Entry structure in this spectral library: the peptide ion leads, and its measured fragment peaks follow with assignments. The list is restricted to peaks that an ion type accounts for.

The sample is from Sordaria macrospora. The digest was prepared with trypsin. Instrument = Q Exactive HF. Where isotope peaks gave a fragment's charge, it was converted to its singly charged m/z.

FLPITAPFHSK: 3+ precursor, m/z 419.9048
110.072 / 12% "immonium H"; 120.081 / 100% "immonium F"; 129.103 / 11% "y1-18"; 130.086 / 2% "y1-17"; 145.097 / 8% "TA-28 internal"
147.112 / 6% "y1"; 173.092 / 4% "TA internal"; 183.149 / 70% "LP-28 internal"; 187.144 / 6% "IT-28 internal"; 197.129 / 2% "IT-18 internal"
211.144 / 17% "LP internal"; 215.139 / 5% "IT internal"; 225.098 / 6% "HS internal"; 233.165 / 56% "a2"; 234.144 / 6% "y2"
261.158 / 13% "b2"; 294.181 / 8% "PIT-18 internal"; 312.191 / 9% "PIT internal"; 353.191 / 4% "y3-18"; 371.204 / 16% "y3"
382.186 / 6% "PFH internal"; 383.229 / 5% "PITA internal"; 518.271 / 5% "y4"; 597.314 / 5% "y5-18"; 615.326 / 55% "y5"
686.363 / 14% "y6"; 769.400 / 2% "y7-18"; 787.411 / 42% "y7"; 900.486 / 8% "y8"; 997.544 / 25% "y9"
Assignment confidence: firm

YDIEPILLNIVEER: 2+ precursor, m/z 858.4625
136.076 / 11% "immonium Y"; 175.120 / 5% "y1"; 183.150 / 9% "PI-28 internal"; 199.180 / 1% "IL-28 internal"; 201.124 / 5% "DI-28 internal"
211.145 / 8% "PI internal"; 215.139 / 2% "IE-28 internal"; 227.175 / 2% "IL internal"; 228.135 / 2% "LN internal"; 229.119 / 3% "DI internal"
243.134 / 5% "IE internal"; 251.103 / 6% "a2"; 279.098 / 23% "b2"; 304.162 / 6% "y2"; 324.229 / 5% "PIL internal"
358.163 / 2% "DIE internal"; 364.186 / 2% "a3"; 392.182 / 10% "b3"; 433.203 / 3% "y3"; 493.228 / 3% "a4"
521.221 / 3% "b4"; 532.274 / 6% "y4"; 645.361 / 5% "y5"; 759.401 / 16% "y6"; 872.486 / 20% "y7"
985.571 / 23% "y8"; 1098.659 / 4% "y9"; 1178.687 / 2% "y10-17"; 1195.706 / 100% "y10"; 1306.731 / 2% "y11-18"
1324.747 / 7% "y11"; 1437.834 / 1% "y12"
Assignment confidence: firm

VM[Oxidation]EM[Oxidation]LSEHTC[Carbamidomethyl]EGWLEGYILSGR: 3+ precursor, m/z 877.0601
183.112 / 6% "b2-64"; 201.124 / 5% "LS internal"; 215.140 / 4% "LE-28 internal"; 232.140 / 5% "y2"; 243.135 / 4% "LE internal"
247.111 / 15% "b2"; 277.086 / 7% "M[Oxidation]E internal"; 319.172 / 14% "y3"; 376.152 / 7% "b3"; 432.257 / 23% "y4"
545.342 / 22% "y5"; 708.407 / 16% "y6"; 765.428 / 78% "y7"; 894.468 / 100% "y8"; 997.443 / 6% "y17(2+)"
1007.555 / 56% "y9"; 1054.003 / 7% "y18(2+)"; 1193.621 / 13% "y10"; 1250.667 / 23% "y11"; 1372.550 / 6% "b12-64"
1379.713 / 7% "y12"; 1436.551 / 24% "b12"; 1539.721 / 14% "y13"; 1640.786 / 8% "y14"; 1777.816 / 11% "y15"
2106.977 / 6% "y18"; 2254.046 / 10% "y19"; 2319.059 / 27% "y20-64"; 2365.065 / 13% "y20-18"; 2383.073 / 29% "y20"
Assignment confidence: firm

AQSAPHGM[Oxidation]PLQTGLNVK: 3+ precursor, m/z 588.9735
129.103 / 100% "y1-18"; 130.086 / 36% "y1-17"; 147.113 / 60% "y1"; 183.077 / 67% "b2-17"; 200.104 / 55% "b2"
246.182 / 18% "y2"; 287.135 / 18% "b3"; 339.204 / 15% "PLQ internal"; 360.225 / 27% "y3"; 439.177 / 26% "PHGM[Oxidation] internal"
530.328 / 27% "y5"; 623.848 / 18% "y12-64(2+)"; 631.380 / 60% "y6"; 655.850 / 15% "y12(2+)"; 742.416 / 38% "y7-17"
759.439 / 37% "y7"; 783.414 / 49% "y15(2+)"; 796.346 / 16% "b8"; 838.925 / 18% "y16-17(2+)"; 969.576 / 88% "y9"
1109.636 / 38% "y11-64"; 1173.626 / 28% "y11"; 1501.816 / 24% "y15-64"
Assignment confidence: firm

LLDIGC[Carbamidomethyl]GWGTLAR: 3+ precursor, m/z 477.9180
131.082 / 3% "GT-28 internal"; 133.043 / 6% "immonium C(cam)"; 158.093 / 3% "y1-17"; 159.077 / 3% "GT internal"; 159.092 / 46% "immonium W"
171.113 / 1% "IG internal"; 175.119 / 17% "y1"; 190.065 / 3% "GC[Carbamidomethyl]-28 internal"; 199.181 / 37% "a2"; 201.124 / 27% "LD-28 internal"
216.114 / 5% "GW-28 internal"; 218.060 / 8% "GC[Carbamidomethyl] internal"; 227.176 / 13% "b2"; 229.120 / 8% "LD internal"; 244.108 / 7% "GW internal"
246.156 / 12% "y2"; 250.153 / 3% "y5-18(2+)"; 275.081 / 4% "GC[Carbamidomethyl]G internal"; 286.140 / 4% "DIG internal"; 331.144 / 4% "IGC[Carbamidomethyl] internal"
342.202 / 23% "b3"; 343.687 / 1% "y6-17(2+)"; 359.240 / 19% "y3"; 399.224 / 5% "LDIG internal"; 404.139 / 2% "C[Carbamidomethyl]GW internal"
446.171 / 2% "DIGC[Carbamidomethyl] internal"; 460.288 / 16% "y4"; 499.299 / 13% "y5-18"; 500.289 / 5% "y5-17"; 517.310 / 100% "y5"
685.372 / 5% "y6-18"; 703.387 / 12% "y6"; 742.401 / 11% "y7-18"; 760.412 / 21% "y7"; 920.435 / 4% "y8"
959.462 / 5% "y9-18"; 960.444 / 2% "y9-17"; 977.465 / 15% "y9"
Assignment confidence: firm

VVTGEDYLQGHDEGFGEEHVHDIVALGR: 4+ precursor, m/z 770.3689
288.119 / 1% "TGE internal"; 302.099 / 1% "GED internal"; 403.145 / 3% "TGED internal"; 416.261 / 3% "y4"; 515.331 / 2% "y5"
614.328 / 1% "y11-18(2+)"; 623.344 / 3% "y11(2+)"; 628.415 / 7% "y6"; 743.440 / 7% "y7"; 880.500 / 25% "y8"
882.931 / 5% "y16(2+)"; 908.093 / 3% "y24(3+)"; 927.103 / 9% "y25(3+)"; 940.455 / 6% "y17(2+)"; 979.570 / 2% "y9"
1116.627 / 5% "y10"; 1431.734 / 6% "y13"; 1635.824 / 6% "y15"; 2016.946 / 12% "y18"; 2073.970 / 37% "y19"
2184.012 / 6% "y20-18"; 2185.006 / 17% "y20-17"; 2202.030 / 10% "y20"; 2315.120 / 17% "y21"; 2478.180 / 14% "y22"
2722.235 / 7% "y24"; 2779.263 / 20% "y25"; 2880.307 / 100% "y26"
Assignment confidence: firm